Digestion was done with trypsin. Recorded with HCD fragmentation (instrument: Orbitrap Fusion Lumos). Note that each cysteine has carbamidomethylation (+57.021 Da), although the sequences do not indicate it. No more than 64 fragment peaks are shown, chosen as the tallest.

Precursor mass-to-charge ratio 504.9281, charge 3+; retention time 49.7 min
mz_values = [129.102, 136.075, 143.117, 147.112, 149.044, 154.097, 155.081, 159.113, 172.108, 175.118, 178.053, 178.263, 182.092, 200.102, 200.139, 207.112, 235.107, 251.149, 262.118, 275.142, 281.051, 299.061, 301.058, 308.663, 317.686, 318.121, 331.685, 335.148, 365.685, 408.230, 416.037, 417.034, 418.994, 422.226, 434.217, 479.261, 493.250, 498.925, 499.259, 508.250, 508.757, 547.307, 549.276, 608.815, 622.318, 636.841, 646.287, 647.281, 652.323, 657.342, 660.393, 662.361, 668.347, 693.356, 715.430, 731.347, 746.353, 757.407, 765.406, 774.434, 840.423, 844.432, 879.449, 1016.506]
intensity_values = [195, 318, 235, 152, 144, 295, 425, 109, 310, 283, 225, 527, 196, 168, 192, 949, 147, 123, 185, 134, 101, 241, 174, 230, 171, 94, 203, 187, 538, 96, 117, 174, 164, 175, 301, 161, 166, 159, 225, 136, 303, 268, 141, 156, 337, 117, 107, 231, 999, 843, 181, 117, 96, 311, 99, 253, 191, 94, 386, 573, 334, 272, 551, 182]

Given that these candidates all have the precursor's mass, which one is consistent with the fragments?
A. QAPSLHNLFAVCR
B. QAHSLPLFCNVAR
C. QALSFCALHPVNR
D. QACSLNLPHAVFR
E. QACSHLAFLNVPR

QAPSLHNLFAVCR (A).

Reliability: 0.99
Peak identities:
- 175.118: y_1+
- 335.148: y_2+
- 434.217: y_3+
- 652.323: y_5+
- 765.406: y_6+
- 879.449: y_7+
- 1016.506: y_8+
- 508.757: y_8++
- 608.815: y_10++
- 657.342: y_11++
- 200.102: b_2+
- 318.121: y_2-NH3+
- 182.092: b_2-H2O+
- 479.261: b_5-H2O+
- 308.663: b_6-H2O++
- 731.347: b_7-NH3+
- 365.685: b_7-H2O++
- 844.432: b_8-NH3+
- 422.226: b_8-H2O++
- 172.108: a_2+
- 498.925: parent-H2O+++
- 251.149: internal-LH
- 549.276: internal-PSLHN
- 662.361: internal-PSLHNL
- 499.259: parent-H2O+++ iso1